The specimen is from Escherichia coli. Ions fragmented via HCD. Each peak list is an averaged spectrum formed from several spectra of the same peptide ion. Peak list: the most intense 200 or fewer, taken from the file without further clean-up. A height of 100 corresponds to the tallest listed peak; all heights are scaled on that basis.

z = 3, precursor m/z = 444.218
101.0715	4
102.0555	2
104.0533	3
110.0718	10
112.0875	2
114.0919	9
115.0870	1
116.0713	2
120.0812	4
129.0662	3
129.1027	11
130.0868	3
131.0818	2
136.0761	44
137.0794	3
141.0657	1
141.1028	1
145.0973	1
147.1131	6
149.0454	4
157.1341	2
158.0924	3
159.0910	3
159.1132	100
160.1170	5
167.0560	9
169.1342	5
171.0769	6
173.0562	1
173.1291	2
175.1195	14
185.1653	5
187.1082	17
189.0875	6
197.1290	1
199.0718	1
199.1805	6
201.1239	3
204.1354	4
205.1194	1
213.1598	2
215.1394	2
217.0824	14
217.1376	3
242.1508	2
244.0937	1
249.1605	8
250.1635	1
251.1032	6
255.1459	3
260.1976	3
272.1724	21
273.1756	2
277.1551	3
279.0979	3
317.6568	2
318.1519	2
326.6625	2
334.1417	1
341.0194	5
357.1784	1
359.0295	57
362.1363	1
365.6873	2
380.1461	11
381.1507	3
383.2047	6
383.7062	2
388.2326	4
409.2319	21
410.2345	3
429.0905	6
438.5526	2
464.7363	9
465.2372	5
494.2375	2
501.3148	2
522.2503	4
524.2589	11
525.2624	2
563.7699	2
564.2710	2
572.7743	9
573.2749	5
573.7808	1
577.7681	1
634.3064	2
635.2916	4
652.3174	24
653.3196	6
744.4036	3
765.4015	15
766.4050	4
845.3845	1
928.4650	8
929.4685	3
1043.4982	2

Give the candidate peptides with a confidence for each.
SVTDYLQDHPR
Confidence: very high

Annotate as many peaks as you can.
immonium Q: 101.0715
immonium H: 110.0718
immonium R-NH3: 112.0875
immonium Y: 136.0761
immonium Y 13C: 137.0794
y(1)-NH3: 158.0924
a(2): 159.1132
a(2) 13C: 160.1170
internal VT-CO: 173.1291
y(1): 175.1195
b(2): 187.1082
internal TD-CO: 189.0875
internal TD-H2O: 199.0718
internal VT: 201.1239
y(3)(2+): 205.1194
internal TD: 217.0824
internal LQ: 242.1508
internal QD: 244.0937
internal YL-CO: 249.1605
internal YL-CO 13C: 250.1635
internal DY-CO: 251.1032
y(2)-NH3: 255.1459
y(2): 272.1724
y(2) 13C: 273.1756
internal YL: 277.1551
internal DY: 279.0979
y(5)-H2O(2+): 317.6568
y(5)-NH3(2+): 318.1519
y(5)(2+): 326.6625
internal LQD: 357.1784
internal TDY-H2O: 362.1363
internal TDY: 380.1461
internal QDH: 381.1507
y(6)(2+): 383.2047
y(6)(2+) 13C: 383.7062
y(3): 409.2319
y(3) 13C: 410.2345
y(7)(2+): 464.7363
y(7)(2+) 13C: 465.2372
internal LQDH: 494.2375
y(8)(2+): 522.2503
y(4): 524.2589
y(4) 13C: 525.2624
y(9)-H2O(2+): 563.7699
y(9)-H2O(2+) 13C: 564.2710
y(9)(2+): 572.7743
y(9)(2+) 13C: 573.2749
y(9)(2+) 13C2: 573.7808
y(5)-H2O: 634.3064
y(5)-NH3: 635.2916
y(5): 652.3174
y(5) 13C: 653.3196
y(6): 765.4015
y(6) 13C: 766.4050
y(7): 928.4650
y(7) 13C: 929.4685
y(8): 1043.4982

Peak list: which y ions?
y1, y2, y3, y4, y5, y6, y7, y8 and y9.

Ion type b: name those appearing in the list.
b2.

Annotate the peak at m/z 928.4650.
m/z 928.4650 is assigned as y(7), that is, the last 7 residues (YLQDHPR), charge 1+.

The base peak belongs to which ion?
The ion a(2) gives the peak at m/z 159.1132; it corresponds to the first 2 residues (SV), charge 1+, minus CO.